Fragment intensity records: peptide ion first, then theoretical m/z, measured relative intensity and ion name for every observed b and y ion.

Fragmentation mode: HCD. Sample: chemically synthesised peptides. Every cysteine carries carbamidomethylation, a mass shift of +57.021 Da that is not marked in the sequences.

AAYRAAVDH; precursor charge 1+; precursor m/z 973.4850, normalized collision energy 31
156.077 2 y1
271.104 4 y2
370.172 3 y3
441.209 2 y4
462.246 7 b4
604.320 2 b6
703.389 7 b7
818.416 100 b8

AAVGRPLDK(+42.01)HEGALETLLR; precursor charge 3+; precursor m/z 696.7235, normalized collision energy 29
143.081 3 b2
175.119 16 y1
242.150 2 b3
455.272 12 b5
475.775 2 b9++
502.335 12 y4
544.304 55 b10++
552.325 2 b6
569.814 41 y10++
608.825 85 b11++
631.377 16 y5
637.336 31 b12++
654.867 91 y11++
665.409 10 b7
672.855 30 b13++
712.381 6 y12++
729.397 12 b14++
744.461 21 y6
780.436 100 b8
793.918 13 b15++
815.499 12 y7
844.442 6 b16++
872.520 99 y8
895.500 2 y15++
900.984 3 b17++
950.542 56 b9
957.526 3 b18++
1001.563 74 y9
1087.601 2 b10
1138.621 21 y10

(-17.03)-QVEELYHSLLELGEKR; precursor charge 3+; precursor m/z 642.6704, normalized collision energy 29
175.119 10 y1
211.108 20 b2
245.143 14 y4++
301.685 40 y5++
303.214 17 y2
340.150 31 b3
366.206 16 y6++
422.748 15 y7++
432.257 8 y3
469.193 41 b4
479.290 4 y8++
489.278 93 y4
522.806 14 y9++
591.336 64 y10++
598.303 4 b10++
602.362 60 y5
672.867 100 y11++
729.409 68 y12++
731.405 59 y6
793.930 47 y13++
844.489 22 y7
858.452 30 y14++
882.399 6 b7
969.431 19 b8
1044.605 16 y9
1082.515 37 b9
1195.599 23 b10
1324.642 32 b11

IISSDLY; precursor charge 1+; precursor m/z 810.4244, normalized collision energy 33
182.081 10 y1
227.175 100 b2
295.165 28 y2
314.207 29 b3
401.239 4 b4
410.192 2 y3
497.224 4 y4
516.266 71 b5
629.350 5 b6
697.340 1 y6

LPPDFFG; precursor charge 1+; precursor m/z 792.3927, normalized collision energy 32
211.144 19 b2
223.108 2 y2
308.197 1 b3
370.176 2 y3
423.224 4 b4
570.292 10 b5
582.256 12 y5
679.309 100 y6
717.361 6 b6

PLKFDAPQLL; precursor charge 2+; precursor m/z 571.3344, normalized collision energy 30
132.102 16 y1
211.144 21 b2
245.186 64 y2
339.239 12 b3
385.216 22 b7++
449.245 100 b8++
470.297 24 y4
486.307 7 b4
505.787 48 b9++
541.334 7 y5
601.334 15 b5
672.372 53 b6
769.424 10 b7
897.483 94 b8
931.525 20 y8
1010.567 11 b9
1044.609 6 y9

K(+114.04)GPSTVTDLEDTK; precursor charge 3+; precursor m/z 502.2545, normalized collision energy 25
147.113 3 y1
248.160 21 y2
300.167 4 b2
303.161 3 y5++
342.687 4 b6++
360.674 2 y6++
363.187 8 y3
393.211 14 b7++
397.219 1 b3
411.198 29 y7++
450.725 5 b8++
460.732 3 y8++
484.251 9 b4
492.230 27 y4
507.267 2 b9++
585.299 72 b5
603.298 1 y11++
605.314 40 y5
684.367 47 b6
720.341 56 y6
785.415 4 b7
821.389 100 y7
900.442 7 b8
920.457 4 y8

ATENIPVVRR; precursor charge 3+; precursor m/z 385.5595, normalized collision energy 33
173.092 11 b2
175.119 43 y1
265.182 3 y4++
313.708 100 y5++
331.220 3 y2
370.250 24 y6++
427.272 42 y7++
430.288 7 y3
491.793 84 y8++
529.357 7 y4
542.317 35 y9++
626.410 67 y5
739.494 3 y6

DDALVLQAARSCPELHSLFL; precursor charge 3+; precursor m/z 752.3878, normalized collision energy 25
132.102 12 y1
231.061 19 b2
279.170 20 y2
302.098 74 b3
415.182 57 b4
478.266 7 y8++
514.251 35 b5
527.288 8 b10++
570.804 3 b11++
616.345 4 y5
627.335 9 b6
650.819 2 b12++
679.848 10 y11++
715.366 14 y12++
729.429 3 y6
750.885 17 y13++
755.393 3 b7
814.914 32 y14++
826.430 5 b8
858.472 3 y7
871.456 100 y15++
897.468 3 b9
920.991 74 y16++
932.455 5 b17++
955.525 20 y8
977.533 18 y17++
988.997 22 b18++
1013.051 8 y18++
1053.569 3 b10
1062.531 18 b19++
1202.587 2 y10
1300.631 2 b12

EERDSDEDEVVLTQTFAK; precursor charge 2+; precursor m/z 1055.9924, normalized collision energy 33
147.113 34 y1
218.150 69 y2
365.218 53 y3
466.266 34 y4
530.221 19 b4
602.734 29 b10++
652.268 19 b11++
695.372 55 y6
708.810 19 b12++
732.279 80 b6
808.456 55 y7
907.525 23 y8
926.950 29 y16++
976.349 89 b8
991.471 24 y17++
1105.392 80 b9
1204.460 98 b10
1303.528 100 b11
1379.705 21 y12
1416.613 64 b12
1517.660 20 b13

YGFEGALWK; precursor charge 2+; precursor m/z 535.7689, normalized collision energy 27
147.113 10 y1
221.092 43 b2
333.192 21 y2
368.160 11 b3
425.727 19 y7++
446.276 8 y3
497.203 5 b4
517.313 5 y4
574.335 58 y5
625.262 2 b6
703.377 53 y6
738.346 2 b7
850.446 56 y7
907.467 100 y8
924.425 2 b8

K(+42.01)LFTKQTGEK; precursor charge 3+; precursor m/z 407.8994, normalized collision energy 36
147.113 93 y1
276.155 17 y2
284.197 69 b2
333.177 63 y3
345.693 17 y6++
396.217 26 y7++
431.265 46 b3
434.225 100 y4
469.751 20 y8++
532.313 6 b4
562.283 57 y5
690.378 56 y6
791.426 56 y7
938.494 12 y8

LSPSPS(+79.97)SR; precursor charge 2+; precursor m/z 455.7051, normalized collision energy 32
175.119 33 y1
201.123 56 b2
262.151 34 y2
263.605 21 y4++
307.121 5 y5++
355.647 100 y6++
399.163 14 y7++
429.149 9 y3
526.202 29 y4
613.234 21 y5
710.287 30 y6
797.319 7 y7